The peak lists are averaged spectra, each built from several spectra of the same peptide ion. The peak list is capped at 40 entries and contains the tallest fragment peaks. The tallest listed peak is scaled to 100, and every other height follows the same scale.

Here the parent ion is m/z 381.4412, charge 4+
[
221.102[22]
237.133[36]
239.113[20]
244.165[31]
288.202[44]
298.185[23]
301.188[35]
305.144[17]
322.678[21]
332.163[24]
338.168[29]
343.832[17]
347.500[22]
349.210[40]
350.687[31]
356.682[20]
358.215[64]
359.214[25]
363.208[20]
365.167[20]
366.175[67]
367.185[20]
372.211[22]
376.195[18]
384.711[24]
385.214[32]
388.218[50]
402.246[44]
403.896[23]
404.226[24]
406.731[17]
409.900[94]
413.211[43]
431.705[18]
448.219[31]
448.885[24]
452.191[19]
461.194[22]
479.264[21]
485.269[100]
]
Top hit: VHELM[+15.9949]EHQTNIR 99%
Modifications: oxidation on M5
Monoisotopic mass: 1521.7358 Da
Share of listed intensity explained: 30%
Bond coverage: 6 of 11
Residues the ladder does not order: V1-H2, M5-E6, H7-T9, I11-R12
Peak assignments: y4-H2O = 485.27, b3 = 366.18, y3 = 402.25, y2 = 288.20, b2 = 237.13, y3-NH3 = 385.21, y6++ = 384.71, b4 = 479.26, y6-NH3++ = 376.20

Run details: Species: Zea mays. The experiment used CID for fragmentation.